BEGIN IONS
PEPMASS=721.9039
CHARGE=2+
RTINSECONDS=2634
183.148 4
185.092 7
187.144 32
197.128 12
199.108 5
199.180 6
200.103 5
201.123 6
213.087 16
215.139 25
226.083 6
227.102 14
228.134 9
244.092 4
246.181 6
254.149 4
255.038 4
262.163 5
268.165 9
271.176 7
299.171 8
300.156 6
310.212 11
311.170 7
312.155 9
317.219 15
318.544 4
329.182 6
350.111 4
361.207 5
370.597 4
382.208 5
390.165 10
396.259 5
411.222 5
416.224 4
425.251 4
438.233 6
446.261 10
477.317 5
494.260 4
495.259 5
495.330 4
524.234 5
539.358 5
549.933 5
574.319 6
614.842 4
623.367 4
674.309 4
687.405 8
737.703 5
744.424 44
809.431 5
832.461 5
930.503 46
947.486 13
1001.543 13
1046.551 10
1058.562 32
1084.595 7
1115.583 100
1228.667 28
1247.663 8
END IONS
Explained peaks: 317.219 = y(3); 446.261 = y(4); 574.319 = y(5); 687.405 = y(6); 744.424 = y(7); 930.503 = y(8); 1001.543 = y(9); 1058.562 = y(10); 1115.583 = y(11); 1228.667 = y(12); 614.842 = y(12)^2; 215.139 = b(2); 197.128 = b(2)-H2O; 310.212 = b(3)-H2O; 187.144 = a(2); 228.134 = internal-IGG; 299.171 = internal-GLQ; 300.156 = internal-EGL; 329.182 = internal-TIGG
Best candidate: LTIGGAWGLQEGLK 0.99
Mods: none; Formula: C66H107N17O19; Intensity explained: 60%; Backbone bonds with an ion: 10 of 13; From protein: Mitochondrial import inner membrane translocase subunit tim23 (CTHT_0024480, G0S5E1); Location: 117-130; Neutral mass: 1441.793 Da; Peptide ends: one end was not made by the enzyme; Stretches of unproven order: L1-T2, G12-K14

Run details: The specimen is from Thermochaetoides thermophila. Experimental condition: material: purified mitochondrial complex I. Peptides were produced with trypsin as the protease. Run on Orbitrap Fusion Lumos, fragmented with HCD.